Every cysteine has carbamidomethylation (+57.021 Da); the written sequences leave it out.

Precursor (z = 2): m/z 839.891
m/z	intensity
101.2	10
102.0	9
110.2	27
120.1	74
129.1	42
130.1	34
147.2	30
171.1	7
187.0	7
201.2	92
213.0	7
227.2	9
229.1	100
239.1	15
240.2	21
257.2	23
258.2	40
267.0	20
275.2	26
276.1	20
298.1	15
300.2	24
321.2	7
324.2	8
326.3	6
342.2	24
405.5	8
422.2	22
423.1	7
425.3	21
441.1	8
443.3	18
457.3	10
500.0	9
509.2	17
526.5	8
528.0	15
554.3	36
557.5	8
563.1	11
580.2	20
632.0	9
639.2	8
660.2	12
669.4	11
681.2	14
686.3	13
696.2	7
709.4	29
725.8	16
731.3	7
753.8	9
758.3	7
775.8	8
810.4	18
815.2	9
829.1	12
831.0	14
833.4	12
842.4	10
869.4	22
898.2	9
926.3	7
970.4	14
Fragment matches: y1+ (147.2); y2+ (275.2); y3+ (422.2); y4+ (509.2); y5+ (580.2); y7+ (810.4); y11++ (669.4); y12++ (725.8); b2+ (229.1); b3+ (342.2); b4+ (443.3); b7+ (869.4); y1-H2O+ (129.1); y2-H2O+ (257.2); y2-NH3+ (258.2); b3-H2O+ (324.2); b4-H2O+ (425.3); a2+ (201.2); b5-H2O+ or y9++ (554.3); y6+ or b6+ (709.4); y8+ or b8+ (970.4); p-H2O++ (831.0); immonium H (110.2); immonium F (120.1); y3+ isotope (423.1)
Leading candidate: DLLTEHCTEASFQK
Reliability: 99%
Alternative assignments: none
Modified residues: only the fixed ones; Chemical formula: C71H111N19O26S; Explained intensity: 63%; Observed mass: 1677.767 Da; Order not fixed by the main ion series: D1-L2, E5-C7, T8-E9

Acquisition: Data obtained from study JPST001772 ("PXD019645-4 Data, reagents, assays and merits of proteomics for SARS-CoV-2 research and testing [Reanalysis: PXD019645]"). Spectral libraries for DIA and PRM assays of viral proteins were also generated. Digested with trypsin. Instrument | Orbitrap Fusion Lumos. Fragment masses are of low resolution, good to about 0.5 m/z.